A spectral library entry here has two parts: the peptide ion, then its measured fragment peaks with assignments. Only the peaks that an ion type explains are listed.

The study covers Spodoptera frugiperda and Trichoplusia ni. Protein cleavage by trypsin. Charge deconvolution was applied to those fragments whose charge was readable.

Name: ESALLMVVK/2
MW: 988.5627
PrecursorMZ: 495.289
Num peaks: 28
129.102 102 y1-H2O
130.086 40 y1-NH3
147.113 278 y1
157.133 96 int AL-CO
185.129 53 int AL
189.087 113 a2
199.071 160 b2-H2O
199.179 32 int LL-CO
217.083 27 b2
227.175 49 int LL
228.169 25 y2-H2O
231.117 99 int MV
245.133 97 int LM
246.181 337 y2
270.109 94 b3-H2O
288.119 45 b3
298.211 29 int ALL
330.186 49 int MVV
344.202 174 int LMV
345.249 213 y3
358.216 47 int LLM
383.193 191 b4-H2O
457.287 48 int LLMV
476.291 636 y4
589.376 999 y5
702.459 345 y6
773.495 311 y7
860.525 49 y8
Conf.: 0.99

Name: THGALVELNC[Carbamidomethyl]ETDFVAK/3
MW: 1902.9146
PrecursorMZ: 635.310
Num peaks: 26
120.081 151 Imm-F
129.102 103 y1-H2O
133.043 49 Imm-C(cam)
143.118 182 int VA-CO
147.113 123 y1
171.113 171 int VA
200.140 49 y2-H2O
218.150 304 y2
228.135 369 int LN
239.114 156 b2
317.219 104 y3
367.172 205 b4
452.266 62 a5
464.287 126 y4
480.257 558 b5
561.317 52 b6-H2O
579.323 730 b6
680.361 652 y6
708.369 999 b7
803.443 51 b8-H2O
809.403 391 y7
821.455 237 b8
935.499 61 b9
969.438 457 y8
1066.449 164 y9-NH3
1083.483 210 y9
Conf.: 0.99

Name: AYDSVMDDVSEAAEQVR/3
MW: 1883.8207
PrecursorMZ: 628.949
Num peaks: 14
136.075 416 Imm-Y
175.118 155 y1
207.112 317 a2
217.082 99 int SE
235.107 117 b2
350.138 125 b3
362.103 84 int MDD
402.247 300 y3
531.289 353 y4
602.326 572 y5
673.365 709 y6
802.402 400 y7
889.441 999 y8
1218.569 108 y11
Conf.: 0.99

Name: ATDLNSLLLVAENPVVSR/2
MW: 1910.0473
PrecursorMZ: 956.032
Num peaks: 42
175.119 55 y1
201.124 17 int SL
202.082 17 int NS
228.135 16 int LN
229.118 15 int DL
262.150 60 y2
270.109 102 b3-H2O
288.119 148 b3
297.155 16 int LNS-H2O
315.168 60 int LNS
343.161 18 int DLN
361.220 36 y3
373.208 40 a4
383.232 17 int PVVS
401.204 48 b4
410.239 18 int NPVV
412.182 42 int AENP
428.249 17 int LNSL
430.193 20 int DLNS
515.251 18 b5
540.318 63 y5-NH3
557.341 168 y5
584.273 43 b6-H2O
585.256 17 b6-NH3
602.278 62 b6
671.383 286 y6
697.351 61 b7-H2O
698.343 44 b7-NH3
715.364 46 b7
782.418 19 y7-H2O
800.427 292 y7
810.436 52 b8-H2O
811.428 76 b8-NH3
828.448 67 b8
871.464 918 y8
970.533 987 y9
1083.616 979 y10
1196.701 999 y11
1309.786 312 y12
1396.823 240 y13
1493.824 28 y14-NH3
1510.864 162 y14
Conf.: 0.99